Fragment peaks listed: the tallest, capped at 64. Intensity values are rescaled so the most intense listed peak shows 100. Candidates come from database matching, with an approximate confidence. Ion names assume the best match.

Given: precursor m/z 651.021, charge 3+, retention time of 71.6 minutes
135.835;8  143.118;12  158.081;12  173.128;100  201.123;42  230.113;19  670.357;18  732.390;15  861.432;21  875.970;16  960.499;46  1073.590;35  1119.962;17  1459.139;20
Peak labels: 173.13 = a2+, 201.12 = b2+, 732.39 = y6+, 861.43 = y7+, 875.97 = y15++, 960.50 = y8+, 1073.59 = y9+
Interpretation: TVAVLEHQLVEVEETVR
Match confidence: 90%
Mods: none | Species: Mus musculus | Neutral mass: 1950.041 Da

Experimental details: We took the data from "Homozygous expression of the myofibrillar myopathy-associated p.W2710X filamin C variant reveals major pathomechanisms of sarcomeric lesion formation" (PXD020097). Species sampled: Mus musculus. Experimental condition: material: soleus muscle fiber sarcoplasm, laser-microdissected; extract: tryptic digest. The digestion used trypsin. The spectra were recorded on Q Exactive.